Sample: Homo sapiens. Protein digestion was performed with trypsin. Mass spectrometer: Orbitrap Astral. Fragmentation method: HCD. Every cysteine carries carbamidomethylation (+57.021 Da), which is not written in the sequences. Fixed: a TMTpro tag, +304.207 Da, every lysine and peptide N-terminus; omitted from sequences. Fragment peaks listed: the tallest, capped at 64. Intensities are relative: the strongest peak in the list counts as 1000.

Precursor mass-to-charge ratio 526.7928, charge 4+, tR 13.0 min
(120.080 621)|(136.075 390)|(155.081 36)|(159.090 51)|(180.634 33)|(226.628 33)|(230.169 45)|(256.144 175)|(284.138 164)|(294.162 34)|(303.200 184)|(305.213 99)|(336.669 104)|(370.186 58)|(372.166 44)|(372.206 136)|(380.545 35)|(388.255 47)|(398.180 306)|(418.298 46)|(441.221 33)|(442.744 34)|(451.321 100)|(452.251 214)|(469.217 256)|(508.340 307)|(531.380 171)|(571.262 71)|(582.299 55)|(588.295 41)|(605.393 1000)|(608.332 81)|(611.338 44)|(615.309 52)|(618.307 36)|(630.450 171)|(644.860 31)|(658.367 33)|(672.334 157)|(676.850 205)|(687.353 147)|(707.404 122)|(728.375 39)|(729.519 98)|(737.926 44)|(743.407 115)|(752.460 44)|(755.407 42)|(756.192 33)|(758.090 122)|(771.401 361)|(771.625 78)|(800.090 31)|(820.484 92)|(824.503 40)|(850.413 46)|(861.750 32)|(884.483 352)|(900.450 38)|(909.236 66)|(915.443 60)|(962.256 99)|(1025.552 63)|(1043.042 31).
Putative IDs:
1. M[+15.9949]YGVLPWNAFPGK (very high)
PTMs: oxidation on M1 | Chemical formula: C88[13C]14H152N18[15N]4O23S | Theoretical neutral mass: 2103.1472 Da | Precursor error: -2.4 ppm | Explained intensity: 67% | Bonds covered: 9 of 12 | From protein: Myelin proteolipid protein (PLP1, P60201) | Position in protein: 206-218 | Measured neutral mass: 2103.142 Da
Peak annotations:
605.393 → y3
120.080 → F immonium
136.075 → Y immonium
771.401 → b4
884.483 → b5
508.340 → y2
398.180 → internal PWN
469.217 → internal PWNA
452.251 → b1
303.200 → y3^2
256.144 → internal PW-28
284.138 → internal PW
672.334 → b3
707.404 → b4-64
743.407 → a4
451.321 → y1
305.213 → intact tag
820.484 → b5-64
608.332 → b3-64
615.309 → b2
159.090 → W immonium
752.460 → y4
372.166 → internal WNA
155.081 → internal PG